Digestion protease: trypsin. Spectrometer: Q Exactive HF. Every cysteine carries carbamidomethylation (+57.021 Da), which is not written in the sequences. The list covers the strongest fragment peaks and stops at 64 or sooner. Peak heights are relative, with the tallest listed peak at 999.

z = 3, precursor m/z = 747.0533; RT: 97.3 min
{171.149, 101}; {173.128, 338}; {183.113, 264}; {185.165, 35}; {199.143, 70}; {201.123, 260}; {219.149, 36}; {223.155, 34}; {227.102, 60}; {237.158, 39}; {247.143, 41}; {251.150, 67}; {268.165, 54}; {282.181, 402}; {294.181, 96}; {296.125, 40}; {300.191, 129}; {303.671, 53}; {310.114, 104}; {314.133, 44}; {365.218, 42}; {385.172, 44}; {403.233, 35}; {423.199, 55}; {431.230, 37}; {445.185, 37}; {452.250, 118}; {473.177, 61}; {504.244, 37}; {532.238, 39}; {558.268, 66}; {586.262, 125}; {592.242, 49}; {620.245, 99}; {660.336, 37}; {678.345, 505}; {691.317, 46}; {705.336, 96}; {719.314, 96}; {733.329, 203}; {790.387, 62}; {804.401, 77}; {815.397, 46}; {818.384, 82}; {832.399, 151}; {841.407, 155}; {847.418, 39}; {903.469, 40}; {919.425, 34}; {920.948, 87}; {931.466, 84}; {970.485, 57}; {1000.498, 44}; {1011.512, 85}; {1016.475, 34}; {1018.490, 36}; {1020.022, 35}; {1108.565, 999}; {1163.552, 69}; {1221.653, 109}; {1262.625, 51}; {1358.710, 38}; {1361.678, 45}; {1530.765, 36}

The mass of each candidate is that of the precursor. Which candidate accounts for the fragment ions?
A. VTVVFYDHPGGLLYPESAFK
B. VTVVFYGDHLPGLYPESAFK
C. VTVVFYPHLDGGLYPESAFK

Option B: VTVVFYGDHLPGLYPESAFK. Matched b and y ions stand at 13 for A, 18 for B and 14 for C.

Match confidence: 0.99
Annotated peaks:
y2 294.18
y3 365.22
y3^2 183.11
y4 452.25
y6 678.35
y7 841.41
y9 1011.51
y10 1108.57
y11 1221.65
y12 1358.71
y14 1530.77
y15^2 847.42
y16^2 920.95
y17^2 970.49
y18^2 1020.02
b2 201.12
b3 300.19
b9 1018.49
y6-H2O 660.34
b3-H2O 282.18
a2 173.13
VV-CO internal 171.15
VV internal 199.14
VF-CO internal 219.15
HL-CO internal 223.16
PE internal 227.10
VF internal 247.14
HL internal 251.15
LPG internal 268.17
PES-H2O internal 296.13
GDH internal 310.11
PES internal 314.13
PESA internal 385.17
GDHL internal 423.20
PGLY internal 431.23
YGDH internal 473.18
PESAF internal 532.24